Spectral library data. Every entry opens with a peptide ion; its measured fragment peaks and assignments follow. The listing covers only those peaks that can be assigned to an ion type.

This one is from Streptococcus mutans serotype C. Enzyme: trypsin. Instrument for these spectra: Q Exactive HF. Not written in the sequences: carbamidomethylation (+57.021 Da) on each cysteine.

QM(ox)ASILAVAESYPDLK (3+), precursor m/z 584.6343
129.102	651	y1-H2O
130.086	84	y1-NH3
136.076	266	immonium Y
143.117	167	internal AV-CO
147.112	167	y1
171.112	113	internal AV
173.092	122	internal AE-CO
201.087	171	internal AE
213.087	321	internal PD
260.197	540	y2
326.171	202	internal PDL
330.111	94	b3-NH3
347.139	88	b3
417.143	94	b4-NH3
454.266	115	y4-H2O
472.276	999	y4
529.246	225	b5-H2O
530.232	105	b5-NH3
547.253	185	b5
635.339	218	y5
642.328	262	b6-H2O
643.316	96	b6-NH3
660.337	248	b6
713.363	308	b7-H2O
722.372	440	y6
731.375	397	b7
833.407	97	y7-H2O
851.412	393	y7
922.450	457	y8
Est. probability: 0.99

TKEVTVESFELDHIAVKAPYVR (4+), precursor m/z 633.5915
175.119	350	y1
230.149	274	b2
267.655	238	y4++
330.165	178	internal EVT
332.159	92	internal APY
359.192	195	b3
366.176	183	internal LDH
458.261	93	b4
534.303	904	y4
559.306	100	b5
577.343	178	y10++
605.337	585	y5
658.375	111	b6
691.396	113	y12++
733.433	604	y6
755.919	195	y13++
756.417	282	y13++ isotope
787.414	99	b7
829.453	108	y14++
832.508	329	y7
872.962	220	y15++
873.463	311	y15++ isotope
903.540	999	y8
928.490	97	y16-H2O++
937.495	381	y16++
1016.615	299	y9
1037.544	113	y18++
Est. probability: 0.99